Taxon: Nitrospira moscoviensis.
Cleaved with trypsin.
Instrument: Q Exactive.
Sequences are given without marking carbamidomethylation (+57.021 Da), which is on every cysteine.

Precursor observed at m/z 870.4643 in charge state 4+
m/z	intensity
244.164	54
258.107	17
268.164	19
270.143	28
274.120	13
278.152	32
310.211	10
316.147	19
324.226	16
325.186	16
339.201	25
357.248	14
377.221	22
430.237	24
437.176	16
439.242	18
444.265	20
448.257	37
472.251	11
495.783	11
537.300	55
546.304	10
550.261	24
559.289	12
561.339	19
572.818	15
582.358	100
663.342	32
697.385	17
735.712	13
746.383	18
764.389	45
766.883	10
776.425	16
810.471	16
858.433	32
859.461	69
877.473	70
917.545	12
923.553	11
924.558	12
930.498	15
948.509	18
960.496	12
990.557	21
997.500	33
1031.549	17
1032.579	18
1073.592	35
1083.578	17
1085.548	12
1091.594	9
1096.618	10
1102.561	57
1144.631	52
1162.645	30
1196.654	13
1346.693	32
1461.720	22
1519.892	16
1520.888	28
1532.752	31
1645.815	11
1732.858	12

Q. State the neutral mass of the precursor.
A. With 1.00728 as the proton mass, (m/z − 1.00728) × 4 = 3477.828 Da.

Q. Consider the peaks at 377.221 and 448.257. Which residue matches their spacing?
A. A gap of 71.036 fits alanine (A), residue mass 71.037.

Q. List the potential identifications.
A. TIPHSDILLTAIPIGGFSLADGGEADDKIIAVMK
Est. probability: 0.99

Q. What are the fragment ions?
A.
258.107,internal GEA
268.164,internal PIG
278.152,y2
316.147,internal SDI
324.226,internal IPI
325.186,internal PIGG
377.221,y3
430.237,b8-H2O(2+)
437.176,internal PHSD
439.242,b8(2+)
448.257,y4
472.251,internal PIGGF
495.783,b9(2+)
537.300,b10-H2O(2+)
546.304,b10(2+)
550.261,internal PHSDI
559.289,internal PIGGFS
561.339,y5
572.818,b11-H2O(2+)
663.342,internal PHSDIL
746.383,b7-H2O
764.389,b7
766.883,y15(2+)
858.433,y17-NH3(2+)
859.461,b8-H2O
877.473,b8
917.545,y8
990.557,b9
997.500,y20(2+)
1032.579,y9
1073.592,b10-H2O
1091.594,b10
1102.561,y22(2+)
1144.631,b11-H2O
1162.645,b11
1346.693,y13
1461.720,y14
1532.752,y15
1732.858,y17

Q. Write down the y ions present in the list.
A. y2, y3, y4, y5, y8, y9, y13, y14, y15, y17, y20 and y22.